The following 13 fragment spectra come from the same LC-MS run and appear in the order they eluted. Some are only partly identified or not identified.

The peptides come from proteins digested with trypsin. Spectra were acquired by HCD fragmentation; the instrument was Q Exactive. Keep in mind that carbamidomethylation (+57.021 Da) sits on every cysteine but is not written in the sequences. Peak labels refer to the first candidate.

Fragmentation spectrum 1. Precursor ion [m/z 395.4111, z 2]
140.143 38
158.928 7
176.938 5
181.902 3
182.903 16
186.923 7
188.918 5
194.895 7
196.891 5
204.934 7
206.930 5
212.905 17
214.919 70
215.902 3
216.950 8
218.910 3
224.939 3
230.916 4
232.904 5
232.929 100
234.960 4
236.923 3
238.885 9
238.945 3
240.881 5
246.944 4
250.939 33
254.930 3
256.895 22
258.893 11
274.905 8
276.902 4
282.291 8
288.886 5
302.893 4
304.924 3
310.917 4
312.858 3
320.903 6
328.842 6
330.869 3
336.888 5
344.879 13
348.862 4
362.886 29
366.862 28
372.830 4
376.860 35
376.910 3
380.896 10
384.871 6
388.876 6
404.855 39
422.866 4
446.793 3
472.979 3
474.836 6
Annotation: no assignments
Peptide: none found

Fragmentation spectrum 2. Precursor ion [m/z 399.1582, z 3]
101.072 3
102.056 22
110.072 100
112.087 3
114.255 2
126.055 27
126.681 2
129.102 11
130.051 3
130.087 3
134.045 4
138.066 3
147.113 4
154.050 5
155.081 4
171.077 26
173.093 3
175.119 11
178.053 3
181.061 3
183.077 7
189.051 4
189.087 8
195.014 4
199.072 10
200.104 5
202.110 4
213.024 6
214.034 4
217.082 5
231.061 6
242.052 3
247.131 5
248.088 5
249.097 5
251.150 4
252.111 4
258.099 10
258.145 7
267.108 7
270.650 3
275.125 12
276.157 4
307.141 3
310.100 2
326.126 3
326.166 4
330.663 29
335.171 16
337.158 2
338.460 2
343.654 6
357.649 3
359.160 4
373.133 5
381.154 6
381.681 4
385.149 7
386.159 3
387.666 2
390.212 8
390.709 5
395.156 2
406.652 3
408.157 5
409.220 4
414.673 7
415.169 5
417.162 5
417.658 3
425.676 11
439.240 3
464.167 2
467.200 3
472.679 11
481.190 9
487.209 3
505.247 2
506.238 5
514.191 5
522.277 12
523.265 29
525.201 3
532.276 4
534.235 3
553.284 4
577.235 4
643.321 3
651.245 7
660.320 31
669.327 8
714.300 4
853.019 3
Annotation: Imm-Q = 101.072; a1+ = 102.056; Imm-H = 110.072; y1+ = 134.045; a2+ = 189.087; b2-H2O+ = 199.072; b2+ = 217.082; y2-NH3+ = 231.061; y2+ = 248.088; y5++ = 326.126; y6-H2O++ = 381.154; y3+ = 385.149; b4+ = 417.162; y7++ = 425.676; y8-H2O++ = 481.190; y4+ = 514.191; y9-NH3++ = 525.201; y5+ = 651.245
Peptide: ESEAQHEHND (confidence 98%)

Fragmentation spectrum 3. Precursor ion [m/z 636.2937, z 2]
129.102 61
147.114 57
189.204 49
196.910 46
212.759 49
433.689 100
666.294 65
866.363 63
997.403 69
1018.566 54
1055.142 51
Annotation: y1-H2O+ = 129.102; y1+ = 147.114; b7++ = 433.689; b5+ = 666.294; b7+ = 866.363; b8+ = 997.403
Peptide: HRQEDEAMQK (confidence 85%)

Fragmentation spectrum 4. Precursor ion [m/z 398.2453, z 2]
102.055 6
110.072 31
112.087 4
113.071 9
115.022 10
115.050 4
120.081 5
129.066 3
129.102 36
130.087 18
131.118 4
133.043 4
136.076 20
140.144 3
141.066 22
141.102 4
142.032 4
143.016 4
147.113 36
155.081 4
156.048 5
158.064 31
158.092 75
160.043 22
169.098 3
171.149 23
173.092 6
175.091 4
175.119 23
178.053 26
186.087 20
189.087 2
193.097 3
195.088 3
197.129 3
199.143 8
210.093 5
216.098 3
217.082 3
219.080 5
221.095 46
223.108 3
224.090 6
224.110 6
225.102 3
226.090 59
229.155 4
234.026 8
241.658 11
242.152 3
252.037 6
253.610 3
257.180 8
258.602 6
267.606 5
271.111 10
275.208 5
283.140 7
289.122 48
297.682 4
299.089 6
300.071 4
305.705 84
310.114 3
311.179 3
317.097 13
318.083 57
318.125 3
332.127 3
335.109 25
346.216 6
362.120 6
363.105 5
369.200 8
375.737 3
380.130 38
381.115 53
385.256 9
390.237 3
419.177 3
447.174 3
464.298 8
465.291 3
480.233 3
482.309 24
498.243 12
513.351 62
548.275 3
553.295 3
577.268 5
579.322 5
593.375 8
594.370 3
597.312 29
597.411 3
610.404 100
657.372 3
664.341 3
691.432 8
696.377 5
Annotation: no assignments
Peptide: unknown

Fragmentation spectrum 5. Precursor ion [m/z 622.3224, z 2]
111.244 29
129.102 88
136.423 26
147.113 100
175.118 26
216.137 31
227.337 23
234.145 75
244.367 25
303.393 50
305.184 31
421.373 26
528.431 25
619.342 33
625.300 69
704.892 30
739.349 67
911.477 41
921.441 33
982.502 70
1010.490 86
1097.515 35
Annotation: y1-H2O+ = 129.102; y1+ = 147.113; y2-H2O+ = 216.137; y2+ = 234.145; y3+ = 305.184; y7+ = 619.342; b6+ = 625.300; b8+ = 739.349; b10-H2O+ = 921.441; a11+ = 982.502; b11+ = 1010.490; b12+ = 1097.515
Peptide: RAQGPDGGLSASK (confidence 90%)

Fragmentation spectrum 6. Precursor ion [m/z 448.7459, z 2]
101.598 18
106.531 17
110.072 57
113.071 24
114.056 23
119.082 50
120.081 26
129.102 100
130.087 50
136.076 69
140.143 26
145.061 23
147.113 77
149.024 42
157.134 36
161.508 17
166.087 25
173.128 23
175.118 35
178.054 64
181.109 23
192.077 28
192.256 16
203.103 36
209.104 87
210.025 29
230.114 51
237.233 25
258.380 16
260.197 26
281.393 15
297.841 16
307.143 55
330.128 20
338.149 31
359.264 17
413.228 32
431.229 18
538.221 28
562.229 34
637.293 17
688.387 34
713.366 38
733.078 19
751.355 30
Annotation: Imm-H = 110.072; y1-H2O+ = 129.102; y1-NH3+ = 130.087; y1+ = 147.113; a2+ = 181.109; b2+ = 209.104; y2+ = 260.197; internal EAE = 330.128; b3+ = 338.149; y3+ = 359.264; y7++ = 413.228; b5+ = 538.221; b6+ = 637.293; y6+ = 688.387
Peptide: AHEAEVLK (confidence 90%)

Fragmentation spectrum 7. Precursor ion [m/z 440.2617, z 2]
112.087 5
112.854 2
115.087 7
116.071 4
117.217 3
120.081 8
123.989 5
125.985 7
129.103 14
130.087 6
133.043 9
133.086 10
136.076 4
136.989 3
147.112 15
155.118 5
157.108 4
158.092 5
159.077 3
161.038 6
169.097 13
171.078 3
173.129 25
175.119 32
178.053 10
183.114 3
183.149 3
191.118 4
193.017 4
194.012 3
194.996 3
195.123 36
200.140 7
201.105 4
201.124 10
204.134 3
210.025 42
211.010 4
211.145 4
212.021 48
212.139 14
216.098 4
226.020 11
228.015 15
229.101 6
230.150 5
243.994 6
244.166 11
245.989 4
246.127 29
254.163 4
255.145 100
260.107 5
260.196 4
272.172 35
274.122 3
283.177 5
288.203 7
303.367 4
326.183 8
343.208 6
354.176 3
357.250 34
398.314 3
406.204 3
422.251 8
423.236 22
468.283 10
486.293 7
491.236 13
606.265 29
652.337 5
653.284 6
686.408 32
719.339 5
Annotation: no assignments
Peptide: none found

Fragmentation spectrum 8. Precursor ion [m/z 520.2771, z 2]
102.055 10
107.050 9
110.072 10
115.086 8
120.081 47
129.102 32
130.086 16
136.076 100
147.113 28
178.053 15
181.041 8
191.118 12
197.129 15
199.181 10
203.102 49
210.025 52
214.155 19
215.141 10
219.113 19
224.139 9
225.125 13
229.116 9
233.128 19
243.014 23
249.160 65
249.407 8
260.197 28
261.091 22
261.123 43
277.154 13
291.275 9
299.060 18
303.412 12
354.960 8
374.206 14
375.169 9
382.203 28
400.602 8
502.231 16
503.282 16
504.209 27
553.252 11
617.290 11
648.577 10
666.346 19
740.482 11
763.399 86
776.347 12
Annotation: Imm-E = 102.055; y1-H2O+ = 129.102; y1-NH3+ = 130.086; Imm-Y = 136.076; y1+ = 147.113; a2+ = 249.160; y2+ = 260.197; b2+ = 277.154; b3+ = 374.206; internal PYN = 375.169; y6++ = 382.203; y4+ = 503.282; internal PYNE = 504.209; internal PYNEL = 617.290; y5+ = 666.346; y6+ = 763.399
Peptide: IYPYNELK (confidence 80%)

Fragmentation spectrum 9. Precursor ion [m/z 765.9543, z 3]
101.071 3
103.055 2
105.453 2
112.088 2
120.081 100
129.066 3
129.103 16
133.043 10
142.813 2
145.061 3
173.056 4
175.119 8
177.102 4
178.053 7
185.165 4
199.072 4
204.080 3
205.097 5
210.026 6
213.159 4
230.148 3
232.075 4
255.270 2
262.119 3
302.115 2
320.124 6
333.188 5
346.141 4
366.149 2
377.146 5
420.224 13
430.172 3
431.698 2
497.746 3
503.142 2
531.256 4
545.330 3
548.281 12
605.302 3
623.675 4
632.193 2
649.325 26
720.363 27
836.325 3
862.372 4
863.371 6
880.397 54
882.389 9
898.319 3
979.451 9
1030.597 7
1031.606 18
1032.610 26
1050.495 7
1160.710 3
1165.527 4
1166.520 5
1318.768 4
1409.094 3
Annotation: no assignments
Peptide: no confident match

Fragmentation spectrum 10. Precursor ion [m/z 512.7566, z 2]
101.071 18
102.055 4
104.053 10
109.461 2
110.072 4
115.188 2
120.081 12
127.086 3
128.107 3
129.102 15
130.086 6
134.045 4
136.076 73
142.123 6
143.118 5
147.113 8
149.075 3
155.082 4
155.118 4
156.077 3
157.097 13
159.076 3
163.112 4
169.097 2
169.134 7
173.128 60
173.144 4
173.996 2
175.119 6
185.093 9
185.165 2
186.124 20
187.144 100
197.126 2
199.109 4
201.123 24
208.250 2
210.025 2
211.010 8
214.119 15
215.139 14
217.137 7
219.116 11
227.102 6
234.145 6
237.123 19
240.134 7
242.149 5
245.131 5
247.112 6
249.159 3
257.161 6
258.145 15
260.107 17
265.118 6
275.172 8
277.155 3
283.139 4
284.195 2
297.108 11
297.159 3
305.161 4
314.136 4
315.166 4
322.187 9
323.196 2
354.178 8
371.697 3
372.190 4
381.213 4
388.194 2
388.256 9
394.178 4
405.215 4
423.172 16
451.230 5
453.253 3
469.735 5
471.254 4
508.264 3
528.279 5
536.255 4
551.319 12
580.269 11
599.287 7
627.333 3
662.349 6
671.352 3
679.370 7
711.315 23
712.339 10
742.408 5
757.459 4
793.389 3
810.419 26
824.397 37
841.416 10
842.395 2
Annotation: Imm-E = 102.055; Imm-M = 104.053; Imm-F = 120.081; a2+ = 173.128; y1+ = 175.119; b2+ = 201.123; y2-NH3+ = 305.161; y2+ = 322.187; y3+ = 451.230; y4+ = 580.269; y5+ = 711.315; y6+ = 824.397
Peptide: TVIMEEFR (confidence 85%)
Likely co-fragmented peptide: SPELSMFSK, charge 2, m/z 513.25; its peaks: y1+ = 147.113; b2+ = 185.093; y2+ = 234.145; b3+ = 314.136; y3+ = 381.213; y5+ = 599.287; y7+ = 841.416

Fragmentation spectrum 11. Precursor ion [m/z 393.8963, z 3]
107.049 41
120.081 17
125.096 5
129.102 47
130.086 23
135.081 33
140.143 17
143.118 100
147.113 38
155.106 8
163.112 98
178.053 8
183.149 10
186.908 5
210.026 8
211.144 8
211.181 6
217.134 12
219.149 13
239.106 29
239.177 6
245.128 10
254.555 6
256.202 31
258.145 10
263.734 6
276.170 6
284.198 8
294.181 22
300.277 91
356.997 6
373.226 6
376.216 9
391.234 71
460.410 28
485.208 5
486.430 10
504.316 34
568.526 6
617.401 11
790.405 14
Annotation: no assignments
Peptide: no peptide assigned

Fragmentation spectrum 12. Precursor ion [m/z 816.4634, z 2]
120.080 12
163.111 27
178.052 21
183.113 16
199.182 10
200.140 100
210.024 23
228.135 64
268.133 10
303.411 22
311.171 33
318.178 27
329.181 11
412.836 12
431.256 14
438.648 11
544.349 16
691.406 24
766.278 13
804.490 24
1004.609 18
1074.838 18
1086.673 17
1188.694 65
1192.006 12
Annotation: no assignments
Peptide: unidentified

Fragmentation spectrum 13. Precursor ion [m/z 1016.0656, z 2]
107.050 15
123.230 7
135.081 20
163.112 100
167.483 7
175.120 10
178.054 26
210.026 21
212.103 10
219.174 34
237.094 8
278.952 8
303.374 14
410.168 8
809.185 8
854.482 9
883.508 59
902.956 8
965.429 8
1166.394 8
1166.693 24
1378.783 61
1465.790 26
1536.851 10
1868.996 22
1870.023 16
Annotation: no assignments
Peptide: none found